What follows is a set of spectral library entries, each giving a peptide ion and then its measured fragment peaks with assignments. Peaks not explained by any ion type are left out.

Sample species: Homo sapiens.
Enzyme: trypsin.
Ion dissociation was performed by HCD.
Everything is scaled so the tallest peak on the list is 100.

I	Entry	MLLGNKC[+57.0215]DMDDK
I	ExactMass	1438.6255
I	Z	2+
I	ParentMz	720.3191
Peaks
  m/z: 104.053 | rel_int: 20 | label: imm(M)
  m/z: 129.102 | rel_int: 29 | label: y1-H2O
  m/z: 130.086 | rel_int: 16 | label: y1-NH3
  m/z: 133.042 | rel_int: 4 | label: imm(C(cam))
  m/z: 143.118 | rel_int: 13 | label: LG-CO internal
  m/z: 147.113 | rel_int: 30 | label: y1
  m/z: 171.112 | rel_int: 11 | label: LG internal
  m/z: 217.137 | rel_int: 100 | label: a2
  m/z: 244.127 | rel_int: 4 | label: y2-H2O
  m/z: 245.132 | rel_int: 58 | label: b2
  m/z: 262.139 | rel_int: 51 | label: y2
  m/z: 285.153 | rel_int: 4 | label: LGN internal
  m/z: 358.213 | rel_int: 5 | label: b3
  m/z: 377.165 | rel_int: 8 | label: y3
  m/z: 508.208 | rel_int: 14 | label: y4
  m/z: 541.716 | rel_int: 10 | label: y9^2
  m/z: 589.746 | rel_int: 4 | label: b10^2
  m/z: 598.256 | rel_int: 28 | label: y10^2
  m/z: 623.229 | rel_int: 6 | label: y5
  m/z: 654.795 | rel_int: 8 | label: y11^2
  m/z: 711.313 | rel_int: 4 | label: precursor-H2O^2
  m/z: 711.808 | rel_int: 6 | label: precursor-NH3^2
  m/z: 783.264 | rel_int: 22 | label: y6
  m/z: 911.359 | rel_int: 11 | label: y7
  m/z: 932.425 | rel_int: 8 | label: b8
  m/z: 1025.392 | rel_int: 10 | label: y8
  m/z: 1064.417 | rel_int: 5 | label: y9-H2O
  m/z: 1065.402 | rel_int: 6 | label: y9-NH3
  m/z: 1082.423 | rel_int: 43 | label: y9
  m/z: 1178.498 | rel_int: 13 | label: b10
  m/z: 1195.510 | rel_int: 31 | label: y10
  m/z: 1293.512 | rel_int: 5 | label: b11
  m/z: 1308.583 | rel_int: 4 | label: y11
Est. probability: 0.99

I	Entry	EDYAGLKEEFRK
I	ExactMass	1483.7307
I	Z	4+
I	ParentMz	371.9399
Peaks
  m/z: 120.081 | rel_int: 11 | label: imm(F)
  m/z: 129.066 | rel_int: 4 | label: AG internal
  m/z: 129.102 | rel_int: 54 | label: y1-H2O
  m/z: 130.086 | rel_int: 7 | label: y1-NH3
  m/z: 136.076 | rel_int: 100 | label: imm(Y)
  m/z: 143.118 | rel_int: 14 | label: GL-CO internal
  m/z: 147.113 | rel_int: 11 | label: y1
  m/z: 171.113 | rel_int: 3 | label: GL internal
  m/z: 225.645 | rel_int: 5 | label: y3^2
  m/z: 227.066 | rel_int: 6 | label: b2-H2O
  m/z: 251.102 | rel_int: 28 | label: DY-CO internal
  m/z: 279.096 | rel_int: 4 | label: DY internal
  m/z: 303.213 | rel_int: 3 | label: y2
  m/z: 336.194 | rel_int: 10 | label: y8^3
  m/z: 345.682 | rel_int: 3 | label: y5-H2O^2
  m/z: 354.687 | rel_int: 4 | label: y5^2
  m/z: 359.872 | rel_int: 7 | label: y9^3
  m/z: 390.129 | rel_int: 4 | label: b3-H2O
  m/z: 410.223 | rel_int: 6 | label: y6-NH3^2
  m/z: 418.734 | rel_int: 18 | label: y6^2
  m/z: 450.282 | rel_int: 9 | label: y3
  m/z: 495.277 | rel_int: 3 | label: y8-NH3^2
  m/z: 503.787 | rel_int: 30 | label: y8^2
  m/z: 539.307 | rel_int: 29 | label: y9^2
  m/z: 579.326 | rel_int: 11 | label: y4
  m/z: 690.356 | rel_int: 4 | label: y5-H2O
  m/z: 691.344 | rel_int: 3 | label: y5-NH3
  m/z: 708.367 | rel_int: 32 | label: y5
  m/z: 836.463 | rel_int: 10 | label: y6
Est. probability: 0.99

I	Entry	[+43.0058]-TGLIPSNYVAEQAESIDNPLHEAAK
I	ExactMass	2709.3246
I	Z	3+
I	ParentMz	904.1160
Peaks
  m/z: 129.102 | rel_int: 9 | label: y1-H2O
  m/z: 147.113 | rel_int: 8 | label: y1
  m/z: 184.072 | rel_int: 43 | label: b2-H2O
  m/z: 200.139 | rel_int: 7 | label: y2-H2O
  m/z: 202.082 | rel_int: 19 | label: b2
  m/z: 229.119 | rel_int: 5 | label: ID internal
  m/z: 272.161 | rel_int: 10 | label: y3-NH3
  m/z: 278.113 | rel_int: 4 | label: NY internal
  m/z: 281.125 | rel_int: 11 | label: PSN-H2O internal
  m/z: 287.171 | rel_int: 59 | label: a3
  m/z: 289.188 | rel_int: 6 | label: y3
  m/z: 299.135 | rel_int: 20 | label: PSN internal
  m/z: 315.166 | rel_int: 100 | label: b3
  m/z: 418.231 | rel_int: 9 | label: y4
  m/z: 428.253 | rel_int: 7 | label: b4
  m/z: 462.199 | rel_int: 30 | label: PSNY internal
  m/z: 555.292 | rel_int: 11 | label: y5
  m/z: 561.269 | rel_int: 13 | label: PSNYV internal
  m/z: 632.304 | rel_int: 6 | label: PSNYVA internal
  m/z: 765.425 | rel_int: 27 | label: y7
  m/z: 861.457 | rel_int: 5 | label: y8-H2O
  m/z: 879.470 | rel_int: 20 | label: y8
  m/z: 994.510 | rel_int: 8 | label: y9
  m/z: 1107.602 | rel_int: 8 | label: y10
  m/z: 1142.048 | rel_int: 28 | label: y21^2
  m/z: 1194.629 | rel_int: 11 | label: y11
  m/z: 1275.153 | rel_int: 5 | label: y24-NH3^2
  m/z: 1323.677 | rel_int: 12 | label: y12
  m/z: 1394.712 | rel_int: 8 | label: y13
  m/z: 1504.757 | rel_int: 4 | label: y14-H2O
  m/z: 1505.742 | rel_int: 13 | label: y14-NH3
  m/z: 1522.770 | rel_int: 11 | label: y14
  m/z: 1651.824 | rel_int: 11 | label: y15
  m/z: 1722.865 | rel_int: 17 | label: y16
  m/z: 1984.980 | rel_int: 7 | label: y18
Est. probability: 0.99